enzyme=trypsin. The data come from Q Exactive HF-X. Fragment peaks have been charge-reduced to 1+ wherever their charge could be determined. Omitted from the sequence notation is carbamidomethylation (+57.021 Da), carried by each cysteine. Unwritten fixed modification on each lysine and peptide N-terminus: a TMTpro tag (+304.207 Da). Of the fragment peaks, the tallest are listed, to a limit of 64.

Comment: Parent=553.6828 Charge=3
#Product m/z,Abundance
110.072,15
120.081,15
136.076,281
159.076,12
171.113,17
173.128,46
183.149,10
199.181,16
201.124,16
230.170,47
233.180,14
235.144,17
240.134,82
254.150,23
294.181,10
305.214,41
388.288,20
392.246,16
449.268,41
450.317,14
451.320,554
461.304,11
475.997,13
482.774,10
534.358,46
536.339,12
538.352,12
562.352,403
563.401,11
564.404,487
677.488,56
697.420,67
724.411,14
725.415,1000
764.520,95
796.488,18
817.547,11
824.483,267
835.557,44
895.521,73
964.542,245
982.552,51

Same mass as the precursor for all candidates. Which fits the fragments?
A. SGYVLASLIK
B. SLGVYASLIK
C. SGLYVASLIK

C - SGLYVASLIK.

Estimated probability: 0.99
Ions assigned: 725.415 b4 | 451.320 y1 | 564.404 y2 | 562.352 b3 | 136.076 imm(Y) | 824.483 b5 | 964.542 b7-H2O | 764.520 y4 | 895.521 b6 | 697.420 a4 | 677.488 y3 | 982.552 b7 | 173.128 int. SL-CO | 534.358 a3 | 835.557 y5 | 449.268 b2 | 305.214 whole tag | 796.488 a5 | 171.113 int. GL | 201.124 int. SL | 392.246 b1 | 159.076 int. AS | 817.547 y5-H2O